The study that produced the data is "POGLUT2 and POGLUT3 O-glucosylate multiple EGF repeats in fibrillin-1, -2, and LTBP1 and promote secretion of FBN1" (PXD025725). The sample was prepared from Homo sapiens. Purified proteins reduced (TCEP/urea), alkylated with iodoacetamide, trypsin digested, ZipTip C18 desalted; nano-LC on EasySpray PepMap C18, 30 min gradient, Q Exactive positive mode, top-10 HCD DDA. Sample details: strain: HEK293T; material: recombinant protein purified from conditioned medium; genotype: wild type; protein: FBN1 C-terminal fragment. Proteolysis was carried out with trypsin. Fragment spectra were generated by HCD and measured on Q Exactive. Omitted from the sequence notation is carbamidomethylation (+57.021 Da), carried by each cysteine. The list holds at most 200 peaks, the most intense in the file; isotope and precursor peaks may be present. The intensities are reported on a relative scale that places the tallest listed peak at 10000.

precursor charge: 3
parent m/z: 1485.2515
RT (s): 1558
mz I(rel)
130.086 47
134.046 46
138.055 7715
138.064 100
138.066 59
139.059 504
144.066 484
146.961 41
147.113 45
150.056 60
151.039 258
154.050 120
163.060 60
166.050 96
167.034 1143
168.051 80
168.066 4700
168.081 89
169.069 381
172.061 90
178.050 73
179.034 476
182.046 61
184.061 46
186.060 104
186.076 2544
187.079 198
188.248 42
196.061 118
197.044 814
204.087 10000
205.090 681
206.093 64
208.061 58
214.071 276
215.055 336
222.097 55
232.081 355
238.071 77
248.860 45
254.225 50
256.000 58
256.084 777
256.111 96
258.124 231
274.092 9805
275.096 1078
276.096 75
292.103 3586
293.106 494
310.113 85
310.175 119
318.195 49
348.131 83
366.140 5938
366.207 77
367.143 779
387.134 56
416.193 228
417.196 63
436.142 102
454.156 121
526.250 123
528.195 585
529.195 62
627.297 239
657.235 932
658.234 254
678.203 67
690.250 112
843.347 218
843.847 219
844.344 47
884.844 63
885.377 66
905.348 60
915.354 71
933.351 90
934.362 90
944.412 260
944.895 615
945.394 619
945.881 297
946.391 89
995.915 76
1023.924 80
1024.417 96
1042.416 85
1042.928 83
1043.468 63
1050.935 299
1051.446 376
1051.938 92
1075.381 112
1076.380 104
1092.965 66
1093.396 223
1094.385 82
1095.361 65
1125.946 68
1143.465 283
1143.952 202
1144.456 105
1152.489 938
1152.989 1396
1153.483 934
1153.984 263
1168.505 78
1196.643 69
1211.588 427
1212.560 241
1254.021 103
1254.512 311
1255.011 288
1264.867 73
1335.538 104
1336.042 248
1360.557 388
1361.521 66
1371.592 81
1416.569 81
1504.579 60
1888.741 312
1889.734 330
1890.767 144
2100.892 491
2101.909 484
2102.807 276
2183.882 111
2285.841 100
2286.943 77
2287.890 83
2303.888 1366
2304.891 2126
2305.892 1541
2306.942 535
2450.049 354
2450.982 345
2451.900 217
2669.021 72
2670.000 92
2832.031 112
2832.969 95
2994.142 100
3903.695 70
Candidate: AWGTPCEMCPAVN(+2350.83)TSEYK picked at isotope +2
Reliability: probable, 90%
Modified residues: an N-glycan of composition HexNAc4Hex5Fuc1NeuAc2 on N13 | Formula: C179H279N29O95S3 | Bonds covered: 7 of 17 | From protein: Fibrillin-1 (FBN1, P35555) | Organism: Homo sapiens | Neutral mass: 4452.733 Da (M+2 peak) | Residues whose order the peaks leave open: A1-W2, G3-T4, P5-C9, P10-V12, S15-E16, Y17-K18
Ion assignments: 138.055 (HexNAc fragment), 139.059 (HexNAc fragment+i), 144.066 (HexNAc fragment), 168.066 (HexNAc-2H2O), 169.069 (HexNAc-2H2O+i), 186.076 (HexNAc-H2O), 187.079 (HexNAc-H2O+i), 204.087 (HexNAc), 205.090 (HexNAc+i), 206.093 (HexNAc+2i), 258.124 (b2), 274.092 (NeuAc-H2O), 275.096 (NeuAc-H2O+i), 276.096 (NeuAc-H2O+2i), 292.103 (NeuAc), 293.106 (NeuAc+i), 310.175 (y2), 366.140 (HexHexNAc), 367.143 (HexHexNAc+i), 387.134 (internal-PCE), 416.193 (b4), 417.196 (b4+i), 526.250 (y4), 528.195 (Hex2HexNAc), 529.195 (Hex2HexNAc+i), 627.297 (y5), 657.235 (HexHexNAcNeuAc), 658.234 (HexHexNAcNeuAc+i), 678.203 (internal-PCEMC), 843.347 (y14²⁺), 843.847 (y14²⁺+i), 844.344 (y14²⁺+2i), 1050.935 (Y0²⁺), 1075.381 (b9-H2O), 1076.380 (b9-H2O+i), 1093.396 (b9), 1152.489 (Y1²⁺), 1152.989 (Y1²⁺+i), 1153.483 (Y1²⁺+2i), 1153.984 (Y1²⁺+3i), 1254.021 (Y2²⁺), 1254.512 (Y2²⁺+i), 1255.011 (Y2²⁺+2i), 1360.557 (b12), 2100.892 (Y0), 2101.909 (Y0+i), 2450.049 (Y1+Fuc)